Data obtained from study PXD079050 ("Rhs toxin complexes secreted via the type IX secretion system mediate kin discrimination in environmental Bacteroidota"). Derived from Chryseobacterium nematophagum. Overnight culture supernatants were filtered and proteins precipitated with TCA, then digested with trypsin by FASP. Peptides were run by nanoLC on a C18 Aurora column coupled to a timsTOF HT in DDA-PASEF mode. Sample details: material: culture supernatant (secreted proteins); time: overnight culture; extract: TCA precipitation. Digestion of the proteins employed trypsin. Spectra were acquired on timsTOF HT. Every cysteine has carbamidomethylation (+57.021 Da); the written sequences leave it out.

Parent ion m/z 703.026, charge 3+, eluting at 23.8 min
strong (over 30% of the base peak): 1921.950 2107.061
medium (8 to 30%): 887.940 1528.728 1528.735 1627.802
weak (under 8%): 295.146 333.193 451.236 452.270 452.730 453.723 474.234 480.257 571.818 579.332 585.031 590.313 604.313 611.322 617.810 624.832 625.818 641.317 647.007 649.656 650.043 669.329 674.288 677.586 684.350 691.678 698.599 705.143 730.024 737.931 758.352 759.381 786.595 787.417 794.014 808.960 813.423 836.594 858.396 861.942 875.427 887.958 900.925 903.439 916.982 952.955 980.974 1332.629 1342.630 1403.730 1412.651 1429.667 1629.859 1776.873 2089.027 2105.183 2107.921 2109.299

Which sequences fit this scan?
GKFFVVSSHREENINSEK
Confidence: firm

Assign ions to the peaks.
{"590.313": "y_5", "1342.630": "y_11", "1429.667": "y_12", "1528.735": "y_13", "1627.802": "y_14", "887.940": "y_15^2", "1921.950": "y_16", "641.317": "y_16^3", "333.193": "b_3", "480.257": "b_4", "579.332": "b_5", "1403.730": "b_12", "759.381": "b_13^2", "980.974": "b_17^2", "1412.651": "y_12-NH3", "952.955": "y_16-NH3^2", "2107.061": "prec"}